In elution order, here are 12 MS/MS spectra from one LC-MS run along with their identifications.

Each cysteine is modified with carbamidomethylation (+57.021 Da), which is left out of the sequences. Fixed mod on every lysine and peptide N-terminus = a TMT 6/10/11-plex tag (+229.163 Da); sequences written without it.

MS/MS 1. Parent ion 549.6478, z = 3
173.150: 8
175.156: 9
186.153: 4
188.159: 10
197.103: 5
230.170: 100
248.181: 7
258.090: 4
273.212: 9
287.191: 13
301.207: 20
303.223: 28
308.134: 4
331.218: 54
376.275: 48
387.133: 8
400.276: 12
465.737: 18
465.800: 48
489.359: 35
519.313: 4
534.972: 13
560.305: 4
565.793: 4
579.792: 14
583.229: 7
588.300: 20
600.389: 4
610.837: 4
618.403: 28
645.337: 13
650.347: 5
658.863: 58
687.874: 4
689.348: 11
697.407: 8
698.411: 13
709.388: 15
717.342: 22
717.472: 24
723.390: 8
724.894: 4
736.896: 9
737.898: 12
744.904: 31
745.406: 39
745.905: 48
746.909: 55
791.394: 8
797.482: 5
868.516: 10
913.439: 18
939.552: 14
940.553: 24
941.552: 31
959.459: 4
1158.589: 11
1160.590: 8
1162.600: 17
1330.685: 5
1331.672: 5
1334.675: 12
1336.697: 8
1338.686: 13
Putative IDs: {"TPCEGRVELK": "99%"}
Error: -0.7 ppm
Bond coverage: 7 of 9
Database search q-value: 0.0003
Annotation:
  376.275 y(1)
  489.359 y(2)
  618.403 y(3)
  717.472 y(4)
  465.800 y(6)++
  658.863 y(9)++
  331.218 b(1)
  588.300 b(3)
  717.342 b(4)
  465.737 b(6)++
  579.792 b(8)++
  600.389 y(3)-H2O
  650.347 y(9)-NH3++
  913.439 b(6)-NH3
  303.223 a(1)
  400.276 a(2)
  560.305 a(3)
  689.348 a(4)
  258.090 internal-PC
  387.133 internal-PCE
  230.170 whole tag

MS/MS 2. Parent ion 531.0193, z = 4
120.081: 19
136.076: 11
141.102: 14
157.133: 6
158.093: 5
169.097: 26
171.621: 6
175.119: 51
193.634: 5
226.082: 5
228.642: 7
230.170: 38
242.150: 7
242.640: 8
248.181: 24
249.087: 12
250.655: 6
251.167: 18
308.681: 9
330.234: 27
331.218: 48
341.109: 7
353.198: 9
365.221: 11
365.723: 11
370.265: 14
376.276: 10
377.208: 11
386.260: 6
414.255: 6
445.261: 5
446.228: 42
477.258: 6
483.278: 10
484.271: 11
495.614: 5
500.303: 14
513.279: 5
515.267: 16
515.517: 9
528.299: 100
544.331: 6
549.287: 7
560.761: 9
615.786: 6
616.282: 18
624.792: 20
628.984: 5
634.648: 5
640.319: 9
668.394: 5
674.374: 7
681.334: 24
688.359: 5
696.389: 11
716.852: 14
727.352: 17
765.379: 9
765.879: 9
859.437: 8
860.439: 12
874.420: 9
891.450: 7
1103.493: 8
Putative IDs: {"M[+15.9949]TNPAIQNDFSYYRR": "90%"}
Error: +7.9 ppm
Bond coverage: 9 of 14
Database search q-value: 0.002
Annotation:
  175.119 y(1)
  331.218 y(2)
  891.450 y(6)
  446.228 y(6)++
  560.761 y(8)++
  624.792 y(9)++
  681.334 y(10)++
  716.852 y(11)++
  765.379 y(12)++
  377.208 b(1)
  158.093 y(1)-NH3
  477.258 y(3)-NH3
  640.319 y(4)-NH3
  727.352 y(5)-NH3
  874.420 y(6)-NH3
  1103.493 y(8)-NH3
  615.786 y(9)-H2O++
  616.282 y(9)-NH3++
  414.255 b(2)-CH4SO
  528.299 b(3)-CH4SO
  696.389 b(5)-CH4SO
  120.081 Imm-F
  136.076 Imm-Y
  230.170 whole tag
  765.879 y(12)++ isotope

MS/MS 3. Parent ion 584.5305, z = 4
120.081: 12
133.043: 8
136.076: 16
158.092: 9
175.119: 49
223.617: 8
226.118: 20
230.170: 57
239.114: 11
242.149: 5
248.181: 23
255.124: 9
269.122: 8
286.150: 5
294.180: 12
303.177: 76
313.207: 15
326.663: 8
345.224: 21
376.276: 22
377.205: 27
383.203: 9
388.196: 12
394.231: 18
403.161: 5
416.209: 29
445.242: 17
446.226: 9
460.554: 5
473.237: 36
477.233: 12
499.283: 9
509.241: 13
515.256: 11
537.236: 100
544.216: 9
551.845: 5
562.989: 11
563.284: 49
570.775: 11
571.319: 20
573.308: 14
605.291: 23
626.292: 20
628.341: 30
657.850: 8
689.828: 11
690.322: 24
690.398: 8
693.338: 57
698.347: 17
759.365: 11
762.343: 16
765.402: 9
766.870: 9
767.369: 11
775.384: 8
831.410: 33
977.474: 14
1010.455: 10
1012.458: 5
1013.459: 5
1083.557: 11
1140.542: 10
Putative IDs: {"M[+15.9949]CPQLQQYEM[+15.9949]HGPEGLR": "90%"}
Error: +7.3 ppm
Bond coverage: 8 of 16
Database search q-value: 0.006
Annotation:
  175.119 y(1)
  345.224 y(3)
  571.319 y(5)
  628.341 y(6)
  765.402 y(7)
  383.203 y(7)++
  377.205 b(1)
  537.236 b(2)
  762.343 b(4)
  158.092 y(1)-NH3
  977.474 y(9)-CH4SO
  1140.542 y(10)-CH4SO
  473.237 b(2)-CH4SO
  698.347 b(4)-CH4SO
  509.241 a(2)
  133.043 Imm-C(cam)
  136.076 Imm-Y
  230.170 whole tag

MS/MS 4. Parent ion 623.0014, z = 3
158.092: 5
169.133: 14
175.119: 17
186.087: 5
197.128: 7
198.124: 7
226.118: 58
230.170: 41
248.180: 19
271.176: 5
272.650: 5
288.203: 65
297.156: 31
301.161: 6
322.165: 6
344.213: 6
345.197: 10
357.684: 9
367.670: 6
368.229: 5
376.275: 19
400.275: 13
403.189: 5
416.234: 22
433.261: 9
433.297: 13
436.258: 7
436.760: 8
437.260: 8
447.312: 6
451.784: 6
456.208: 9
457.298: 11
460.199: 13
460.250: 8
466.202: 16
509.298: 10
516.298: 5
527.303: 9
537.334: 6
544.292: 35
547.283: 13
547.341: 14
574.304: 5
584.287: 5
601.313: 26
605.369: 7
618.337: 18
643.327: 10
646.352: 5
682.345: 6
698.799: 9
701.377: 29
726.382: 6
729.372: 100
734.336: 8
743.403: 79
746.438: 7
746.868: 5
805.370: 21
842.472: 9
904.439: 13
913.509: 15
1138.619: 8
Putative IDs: {"DAQGQPQAVPVSGDLR": "99%"}
Error: +1.4 ppm
Bond coverage: 13 of 15
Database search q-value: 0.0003
Annotation:
  175.119 y(1)
  288.203 y(2)
  460.250 y(4)
  547.283 y(5)
  646.352 y(6)
  743.403 y(7)
  842.472 y(8)
  913.509 y(9)
  1138.619 y(11)
  726.382 y(14)++
  345.197 b(1)
  416.234 b(2)
  544.292 b(3)
  601.313 b(4)
  729.372 b(5)
  158.092 y(1)-NH3
  271.176 y(2)-NH3
  584.287 b(4)-NH3
  516.298 a(3)
  701.377 a(5)
  169.133 internal-VP-CO
  186.087 internal-QG
  197.128 internal-VP
  198.124 internal-QP-CO
  226.118 internal-QP
  297.156 internal-PQA
  456.208 internal-PVSGD
  230.170 whole tag

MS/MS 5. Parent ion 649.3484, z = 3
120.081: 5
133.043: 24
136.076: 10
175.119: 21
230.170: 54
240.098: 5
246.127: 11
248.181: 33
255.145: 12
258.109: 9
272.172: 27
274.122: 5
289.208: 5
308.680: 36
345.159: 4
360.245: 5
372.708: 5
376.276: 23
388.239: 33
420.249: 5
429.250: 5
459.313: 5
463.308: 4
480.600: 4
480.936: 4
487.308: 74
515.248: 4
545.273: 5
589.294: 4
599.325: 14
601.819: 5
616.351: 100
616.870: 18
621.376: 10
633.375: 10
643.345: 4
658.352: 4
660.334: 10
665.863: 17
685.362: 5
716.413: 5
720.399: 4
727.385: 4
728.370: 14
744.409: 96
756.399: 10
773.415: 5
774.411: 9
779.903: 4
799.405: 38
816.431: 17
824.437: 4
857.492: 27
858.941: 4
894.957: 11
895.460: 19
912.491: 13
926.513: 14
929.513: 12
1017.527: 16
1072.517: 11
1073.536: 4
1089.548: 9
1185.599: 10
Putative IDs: {"SAVEQLCLAESTRPR": "99%"}
Error: -1.0 ppm
Bond coverage: 10 of 14
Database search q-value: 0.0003
Annotation:
  175.119 y(1)
  272.172 y(2)
  308.680 y(5)++
  816.431 y(7)
  929.513 y(8)
  1089.548 y(9)
  545.273 y(9)++
  601.819 y(10)++
  779.903 y(13)++
  388.239 b(2)
  487.308 b(3)
  616.351 b(4)
  744.409 b(5)
  857.492 b(6)
  1017.527 b(7)
  255.145 y(2)-NH3
  599.325 y(5)-NH3
  728.370 y(6)-NH3
  799.405 y(7)-NH3
  912.491 y(8)-NH3
  1072.517 y(9)-NH3
  1185.599 y(10)-NH3
  727.385 b(5)-NH3
  289.208 a(1)
  360.245 a(2)
  459.313 a(3)
  716.413 a(5)
  643.345 precursor-H2O+++
  240.098 internal-EQ-H2O
  246.127 internal-LC-CO
  258.109 internal-EQ
  274.122 internal-LC
  345.159 internal-CLA
  133.043 Imm-C(cam)
  230.170 whole tag

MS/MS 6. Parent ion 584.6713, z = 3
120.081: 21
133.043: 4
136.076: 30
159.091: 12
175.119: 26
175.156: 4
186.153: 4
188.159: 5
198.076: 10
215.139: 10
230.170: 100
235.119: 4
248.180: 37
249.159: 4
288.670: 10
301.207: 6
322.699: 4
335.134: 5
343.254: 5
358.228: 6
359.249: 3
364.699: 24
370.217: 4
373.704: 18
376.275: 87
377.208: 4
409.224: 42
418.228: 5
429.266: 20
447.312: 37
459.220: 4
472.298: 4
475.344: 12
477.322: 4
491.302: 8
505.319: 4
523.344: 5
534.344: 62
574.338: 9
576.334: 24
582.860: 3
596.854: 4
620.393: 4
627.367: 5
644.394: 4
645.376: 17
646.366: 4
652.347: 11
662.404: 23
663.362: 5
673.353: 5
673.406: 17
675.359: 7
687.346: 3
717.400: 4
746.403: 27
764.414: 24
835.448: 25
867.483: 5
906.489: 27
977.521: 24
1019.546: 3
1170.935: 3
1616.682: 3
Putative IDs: {"QAFSTAAALQSAK": "99%"}
Error: -3.6 ppm
Bond coverage: 12 of 12
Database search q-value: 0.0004
Annotation:
  376.275 y(1)
  447.312 y(2)
  534.344 y(3)
  662.404 y(4)
  358.228 b(1)
  429.266 b(2)
  576.334 b(3)
  663.362 b(4)
  764.414 b(5)
  835.448 b(6)
  906.489 b(7)
  977.521 b(8)
  359.249 y(1)-NH3
  644.394 y(4)-H2O
  645.376 y(4)-NH3
  322.699 y(4)-H2O++
  746.403 b(5)-H2O
  120.081 Imm-F
  230.170 whole tag

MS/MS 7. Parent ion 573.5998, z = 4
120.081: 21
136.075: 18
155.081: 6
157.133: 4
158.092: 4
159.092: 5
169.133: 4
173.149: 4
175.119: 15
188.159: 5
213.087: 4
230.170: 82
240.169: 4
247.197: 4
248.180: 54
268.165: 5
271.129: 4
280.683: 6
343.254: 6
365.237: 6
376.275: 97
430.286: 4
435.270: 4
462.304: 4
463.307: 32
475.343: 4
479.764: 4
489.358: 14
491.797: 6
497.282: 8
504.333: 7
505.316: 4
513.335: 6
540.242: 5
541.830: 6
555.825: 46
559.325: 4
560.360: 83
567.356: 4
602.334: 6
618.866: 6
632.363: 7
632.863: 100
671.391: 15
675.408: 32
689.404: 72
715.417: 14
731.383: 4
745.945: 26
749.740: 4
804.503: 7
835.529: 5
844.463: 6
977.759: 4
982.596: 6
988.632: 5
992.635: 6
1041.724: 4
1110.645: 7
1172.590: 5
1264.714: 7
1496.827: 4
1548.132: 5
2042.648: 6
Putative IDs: {"SLREPVAQPGLLLQPSK": "98%"}
Error: -3.4 ppm
Bond coverage: 9 of 16
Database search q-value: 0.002
Annotation:
  376.275 y(1)
  463.307 y(2)
  560.360 y(3)
  280.683 y(3)++
  430.286 b(2)
  491.797 b(7)++
  1110.645 b(8)
  555.825 b(8)++
  1264.714 b(10)
  632.863 b(10)++
  689.404 b(11)++
  745.945 b(12)++
  671.391 y(4)-NH3
  155.081 internal-PG
  268.165 internal-PVA
  230.170 whole tag

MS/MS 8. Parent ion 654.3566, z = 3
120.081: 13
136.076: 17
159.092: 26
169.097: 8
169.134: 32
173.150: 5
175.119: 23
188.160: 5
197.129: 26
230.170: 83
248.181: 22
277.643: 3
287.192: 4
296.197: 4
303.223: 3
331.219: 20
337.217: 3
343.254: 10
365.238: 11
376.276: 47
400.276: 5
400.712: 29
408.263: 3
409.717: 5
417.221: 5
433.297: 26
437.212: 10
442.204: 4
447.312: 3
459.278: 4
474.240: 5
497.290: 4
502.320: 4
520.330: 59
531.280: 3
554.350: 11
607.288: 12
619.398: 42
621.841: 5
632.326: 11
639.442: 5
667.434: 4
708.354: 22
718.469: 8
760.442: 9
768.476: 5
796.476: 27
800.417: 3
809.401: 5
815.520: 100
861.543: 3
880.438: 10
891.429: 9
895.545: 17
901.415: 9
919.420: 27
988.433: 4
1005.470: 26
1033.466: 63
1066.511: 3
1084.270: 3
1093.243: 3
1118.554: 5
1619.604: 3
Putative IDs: {"LGPGLEVWATPGHGGQR": "99%"}
Error: -0.1 ppm
Bond coverage: 12 of 16
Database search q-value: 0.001
Annotation:
  175.119 y(1)
  417.221 y(4)
  277.643 y(5)++
  708.354 y(7)
  809.401 y(8)
  880.438 y(9)
  1066.511 y(10)
  343.254 b(1)
  400.276 b(2)
  554.350 b(4)
  667.434 b(5)
  796.476 b(6)
  895.545 b(7)
  639.442 a(5)
  159.092 Imm-W
  230.170 whole tag

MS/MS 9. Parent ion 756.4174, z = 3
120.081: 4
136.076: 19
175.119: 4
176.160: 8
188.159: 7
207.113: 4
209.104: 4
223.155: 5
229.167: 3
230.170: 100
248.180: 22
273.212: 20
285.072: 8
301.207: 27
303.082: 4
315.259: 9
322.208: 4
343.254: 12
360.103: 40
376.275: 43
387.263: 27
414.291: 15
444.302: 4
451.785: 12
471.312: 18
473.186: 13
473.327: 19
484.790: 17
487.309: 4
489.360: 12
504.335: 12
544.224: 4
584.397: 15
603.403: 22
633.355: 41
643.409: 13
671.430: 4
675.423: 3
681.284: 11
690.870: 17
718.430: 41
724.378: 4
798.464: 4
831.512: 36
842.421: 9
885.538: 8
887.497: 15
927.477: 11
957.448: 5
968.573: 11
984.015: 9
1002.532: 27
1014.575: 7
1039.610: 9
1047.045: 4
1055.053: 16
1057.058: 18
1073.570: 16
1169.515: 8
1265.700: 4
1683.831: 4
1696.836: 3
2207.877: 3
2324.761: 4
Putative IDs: {"ALGLSTDDAYEELRQK": "99%"}
Error: +4.1 ppm
Bond coverage: 12 of 15
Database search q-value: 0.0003
Annotation:
  376.275 y(1)
  504.335 y(2)
  387.263 y(4)++
  451.785 y(5)++
  1265.700 y(8)
  633.355 y(8)++
  690.870 y(9)++
  1683.831 y(12)
  842.421 y(12)++
  927.477 y(14)++
  984.015 y(15)++
  301.207 b(1)
  414.291 b(2)
  471.312 b(3)
  584.397 b(4)
  671.430 b(5)
  887.497 b(7)
  1002.532 b(8)
  1073.570 b(9)
  487.309 y(2)-NH3
  643.409 y(3)-NH3
  322.208 y(3)-NH3++
  885.538 y(5)-NH3
  1014.575 y(6)-NH3
  273.212 a(1)
  136.076 Imm-Y
  230.170 whole tag

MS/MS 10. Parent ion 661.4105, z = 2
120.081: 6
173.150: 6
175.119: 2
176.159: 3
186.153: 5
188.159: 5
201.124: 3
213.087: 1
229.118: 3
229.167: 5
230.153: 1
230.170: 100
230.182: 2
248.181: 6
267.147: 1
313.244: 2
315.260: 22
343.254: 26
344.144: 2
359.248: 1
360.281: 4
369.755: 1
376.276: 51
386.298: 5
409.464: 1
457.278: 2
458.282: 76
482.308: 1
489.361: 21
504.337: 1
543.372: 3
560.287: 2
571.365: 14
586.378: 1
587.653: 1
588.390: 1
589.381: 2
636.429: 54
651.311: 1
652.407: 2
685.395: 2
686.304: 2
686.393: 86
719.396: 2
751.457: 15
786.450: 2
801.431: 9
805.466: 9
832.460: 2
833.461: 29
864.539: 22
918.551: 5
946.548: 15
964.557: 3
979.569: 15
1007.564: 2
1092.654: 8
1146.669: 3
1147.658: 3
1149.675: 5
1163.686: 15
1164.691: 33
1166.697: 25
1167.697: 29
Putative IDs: {"LDLDFLK": "99%"}
Error: +0.4 ppm
Bond coverage: 6 of 6
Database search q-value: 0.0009
Annotation:
  376.276 y(1)
  489.361 y(2)
  636.429 y(3)
  751.457 y(4)
  864.539 y(5)
  979.569 y(6)
  343.254 b(1)
  458.282 b(2)
  571.365 b(3)
  686.393 b(4)
  833.461 b(5)
  946.548 b(6)
  359.248 y(1)-NH3
  315.260 a(1)
  543.372 a(3)
  805.466 a(5)
  918.551 a(6)
  652.407 precursor-H2O++
  201.124 internal-DL-CO
  229.118 internal-DL
  344.144 internal-DLD
  120.081 Imm-F
  230.170 whole tag

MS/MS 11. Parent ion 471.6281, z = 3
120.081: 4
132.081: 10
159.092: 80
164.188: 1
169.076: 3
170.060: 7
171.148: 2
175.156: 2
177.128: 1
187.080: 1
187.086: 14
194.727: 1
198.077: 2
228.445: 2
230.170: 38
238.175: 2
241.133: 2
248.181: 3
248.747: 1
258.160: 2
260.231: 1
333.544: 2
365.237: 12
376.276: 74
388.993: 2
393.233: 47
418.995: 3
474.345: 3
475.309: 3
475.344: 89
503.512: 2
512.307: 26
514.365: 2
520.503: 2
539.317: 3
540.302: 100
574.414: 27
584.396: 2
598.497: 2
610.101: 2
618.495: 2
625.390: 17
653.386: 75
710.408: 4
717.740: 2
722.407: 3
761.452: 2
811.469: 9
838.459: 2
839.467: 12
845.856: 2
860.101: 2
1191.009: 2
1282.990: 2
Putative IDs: {"YFLWVVK": "99%"}
Error: -0.6 ppm
Bond coverage: 6 of 6
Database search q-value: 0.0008
Annotation:
  376.276 y(1)
  475.344 y(2)
  238.175 y(2)++
  574.414 y(3)
  393.233 b(1)
  540.302 b(2)
  653.386 b(3)
  839.467 b(4)
  365.237 a(1)
  512.307 a(2)
  625.390 a(3)
  811.469 a(4)
  120.081 Imm-F
  159.092 Imm-W
  230.170 whole tag

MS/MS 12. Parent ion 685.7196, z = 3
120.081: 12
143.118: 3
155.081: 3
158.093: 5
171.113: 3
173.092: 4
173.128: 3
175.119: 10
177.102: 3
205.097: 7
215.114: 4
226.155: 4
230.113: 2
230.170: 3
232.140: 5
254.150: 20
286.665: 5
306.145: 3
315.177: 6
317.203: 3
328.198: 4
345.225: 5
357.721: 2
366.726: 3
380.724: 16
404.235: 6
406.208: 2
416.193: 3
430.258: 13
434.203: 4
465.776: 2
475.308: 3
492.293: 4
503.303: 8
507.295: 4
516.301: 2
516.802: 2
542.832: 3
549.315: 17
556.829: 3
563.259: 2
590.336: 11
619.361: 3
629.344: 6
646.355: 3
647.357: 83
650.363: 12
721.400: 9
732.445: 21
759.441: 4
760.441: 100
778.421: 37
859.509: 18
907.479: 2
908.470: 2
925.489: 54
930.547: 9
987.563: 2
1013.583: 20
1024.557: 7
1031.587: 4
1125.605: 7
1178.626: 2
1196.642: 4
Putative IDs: {"SSVSGIVATVFGATGFLGR": "99%"}
Error: +0.3 ppm
Bond coverage: 18 of 18
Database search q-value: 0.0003
Annotation:
  175.119 y(1)
  232.140 y(2)
  345.225 y(3)
  492.293 y(4)
  549.315 y(5)
  650.363 y(6)
  721.400 y(7)
  778.421 y(8)
  925.489 y(9)
  1024.557 y(10)
  1125.605 y(11)
  1196.642 y(12)
  317.203 b(1)
  404.235 b(2)
  503.303 b(3)
  590.336 b(4)
  647.357 b(5)
  760.441 b(6)
  859.509 b(7)
  930.547 b(8)
  1031.587 b(9)
  158.093 y(1)-NH3
  215.114 y(2)-NH3
  328.198 y(3)-NH3
  907.479 y(9)-H2O
  908.470 y(9)-NH3
  1178.626 y(12)-H2O
  629.344 b(5)-H2O
  1013.583 b(9)-H2O
  475.308 a(3)
  619.361 a(5)
  732.445 a(6)
  143.118 internal-GI-CO
  155.081 internal-AT-H2O
  171.113 internal-GI
  173.092 internal-AT
  177.102 internal-FG-CO
  205.097 internal-FG
  230.113 internal-GAT
  306.145 internal-TGF
  120.081 Imm-F
  230.170 whole tag

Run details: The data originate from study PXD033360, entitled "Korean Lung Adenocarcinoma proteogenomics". Taxonomy: Homo sapiens. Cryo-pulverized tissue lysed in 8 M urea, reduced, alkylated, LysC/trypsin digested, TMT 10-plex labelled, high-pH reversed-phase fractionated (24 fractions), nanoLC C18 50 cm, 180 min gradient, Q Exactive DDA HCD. Sample details: material: lung tissue; clinical group: never-smoker lung adenocarcinoma without EGFR or ALK alteration; extract: tryptic peptides, high-pH reversed-phase fraction, global proteome; fraction: 14. Enzyme used for proteolysis: trypsin. Note that the data were acquired on Q Exactive with HCD fragmentation.